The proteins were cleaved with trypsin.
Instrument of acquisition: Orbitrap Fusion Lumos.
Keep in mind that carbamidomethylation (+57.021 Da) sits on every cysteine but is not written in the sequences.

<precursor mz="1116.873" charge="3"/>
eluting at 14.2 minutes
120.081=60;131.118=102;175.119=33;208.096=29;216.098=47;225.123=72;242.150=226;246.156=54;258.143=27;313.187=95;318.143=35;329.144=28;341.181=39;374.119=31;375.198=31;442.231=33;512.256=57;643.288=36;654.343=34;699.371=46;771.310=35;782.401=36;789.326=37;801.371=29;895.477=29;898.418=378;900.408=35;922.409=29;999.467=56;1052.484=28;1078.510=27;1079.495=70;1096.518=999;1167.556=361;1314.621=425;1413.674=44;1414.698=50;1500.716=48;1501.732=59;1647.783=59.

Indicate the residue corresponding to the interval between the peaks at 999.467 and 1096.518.
Spacing 97.051 -> proline (P), residue mass 97.053.

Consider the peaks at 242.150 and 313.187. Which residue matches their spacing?
A gap of 71.037 fits alanine (A), residue mass 71.037.

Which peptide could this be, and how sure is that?
LQAETGVTISQVDEETFSVFAPTPSAMHEAR [99%]

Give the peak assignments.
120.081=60 [Imm-F];131.118=102 [?];175.119=33 [y1];208.096=29 [?];216.098=47 [int. SQ];225.123=72 [b2-NH3];242.150=226 [b2];246.156=54 [y2];258.143=27 [int. TGV];313.187=95 [b3];318.143=35 [?];329.144=28 [int. QAE];341.181=39 [?];374.119=31 [int. DEE];375.198=31 [y3];442.231=33 [b4];512.256=57 [y4];643.288=36 [?];654.343=34 [?];699.371=46 [b7];771.310=35 [?];782.401=36 [b8-H2O];789.326=37 [?];801.371=29 [y7];895.477=29 [b9-H2O];898.418=378 [y8];900.408=35 [?];922.409=29 [?];999.467=56 [y9];1052.484=28 [y19-H2O++];1078.510=27 [y10-H2O];1079.495=70 [y10-NH3];1096.518=999 [y10];1167.556=361 [y11];1314.621=425 [y12];1413.674=44 [?];1414.698=50 [?];1500.716=48 [y14];1501.732=59 [y14 13C];1647.783=59 [y15].